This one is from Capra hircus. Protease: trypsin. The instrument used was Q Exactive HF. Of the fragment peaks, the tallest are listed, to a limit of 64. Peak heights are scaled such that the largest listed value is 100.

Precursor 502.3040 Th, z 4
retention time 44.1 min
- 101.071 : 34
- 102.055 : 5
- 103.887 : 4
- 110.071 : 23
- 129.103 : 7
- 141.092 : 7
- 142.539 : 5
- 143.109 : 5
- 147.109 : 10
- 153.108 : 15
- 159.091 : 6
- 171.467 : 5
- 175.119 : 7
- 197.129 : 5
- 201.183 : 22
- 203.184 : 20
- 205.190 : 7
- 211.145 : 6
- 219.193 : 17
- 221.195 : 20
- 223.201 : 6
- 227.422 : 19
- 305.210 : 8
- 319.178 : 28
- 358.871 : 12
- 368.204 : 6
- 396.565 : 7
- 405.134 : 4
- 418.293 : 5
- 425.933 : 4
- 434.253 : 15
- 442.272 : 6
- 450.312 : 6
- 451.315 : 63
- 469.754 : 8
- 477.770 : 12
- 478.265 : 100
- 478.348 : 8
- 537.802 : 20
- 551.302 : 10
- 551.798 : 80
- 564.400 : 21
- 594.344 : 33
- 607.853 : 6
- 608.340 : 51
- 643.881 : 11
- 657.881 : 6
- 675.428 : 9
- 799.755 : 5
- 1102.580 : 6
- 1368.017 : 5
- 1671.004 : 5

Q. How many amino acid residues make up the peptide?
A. Number of residues: 11.

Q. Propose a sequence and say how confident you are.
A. (+304.21)-EHLRDFLVQIK(+304.21) - almost certain, 99%

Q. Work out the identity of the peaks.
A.
m/z 101.071: Q immonium
m/z 102.055: E immonium
m/z 110.071: H immonium
m/z 305.210: intact tag
m/z 319.178: b5^3+
m/z 368.204: b6^3+
m/z 434.253: b1
m/z 451.315: y1
m/z 469.754: b5-17^2+
m/z 478.265: b5^2+
m/z 551.798: b6^2+
m/z 564.400: y2
m/z 608.340: b7^2+
m/z 657.881: b8^2+
m/z 675.428: y3-17
m/z 1102.580: b6

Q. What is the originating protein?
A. Exportin-1 (XPO1, A0A452F3H8), residues 1013 to 1023; number of other genes with the same peptide: 1.

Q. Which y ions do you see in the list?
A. y1 and y2.

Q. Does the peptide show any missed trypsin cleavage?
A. 1, namely after R4.